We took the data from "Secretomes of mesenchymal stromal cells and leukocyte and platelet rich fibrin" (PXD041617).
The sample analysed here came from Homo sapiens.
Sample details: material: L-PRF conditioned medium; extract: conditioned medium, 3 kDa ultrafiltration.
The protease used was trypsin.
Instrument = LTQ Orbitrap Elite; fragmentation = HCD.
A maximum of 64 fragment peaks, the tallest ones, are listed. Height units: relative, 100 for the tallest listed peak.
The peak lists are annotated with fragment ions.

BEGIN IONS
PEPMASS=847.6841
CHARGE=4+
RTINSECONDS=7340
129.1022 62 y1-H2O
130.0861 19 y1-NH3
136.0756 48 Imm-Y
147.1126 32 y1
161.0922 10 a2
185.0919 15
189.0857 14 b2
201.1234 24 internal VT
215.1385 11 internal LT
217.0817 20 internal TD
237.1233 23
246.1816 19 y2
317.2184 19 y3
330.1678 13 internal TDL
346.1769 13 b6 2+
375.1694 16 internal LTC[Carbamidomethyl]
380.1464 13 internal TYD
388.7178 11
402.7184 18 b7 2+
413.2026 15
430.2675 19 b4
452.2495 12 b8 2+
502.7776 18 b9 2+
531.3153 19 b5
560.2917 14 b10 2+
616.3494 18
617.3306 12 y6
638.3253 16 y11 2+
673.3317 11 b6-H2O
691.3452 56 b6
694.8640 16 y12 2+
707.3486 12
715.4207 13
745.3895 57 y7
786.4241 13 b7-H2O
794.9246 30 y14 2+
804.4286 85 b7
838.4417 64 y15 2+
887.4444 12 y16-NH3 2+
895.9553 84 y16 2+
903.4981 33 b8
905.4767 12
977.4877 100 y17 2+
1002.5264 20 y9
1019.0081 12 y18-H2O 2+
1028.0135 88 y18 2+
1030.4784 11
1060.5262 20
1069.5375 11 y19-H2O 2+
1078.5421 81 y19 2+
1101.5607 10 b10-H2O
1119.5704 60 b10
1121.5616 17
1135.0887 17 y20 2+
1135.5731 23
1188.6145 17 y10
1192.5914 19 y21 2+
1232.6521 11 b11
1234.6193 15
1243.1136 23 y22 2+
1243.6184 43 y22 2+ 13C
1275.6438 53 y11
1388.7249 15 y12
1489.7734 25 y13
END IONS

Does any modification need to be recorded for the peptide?
Yes, carbamidomethylation on C6.

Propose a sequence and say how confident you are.
STKLTC[Carbamidomethyl]LVTDLTTYDSVTISWTRQNGEAVK (99%)

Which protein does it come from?
Immunoglobulin heavy constant mu (IGHM, P01871), residues 239 to 268.

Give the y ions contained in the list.
y1, y2, y3, y6, y7, y9, y10, y11, y12, y13, y14, y15, y16, y17, y18, y19, y20, y21 and y22.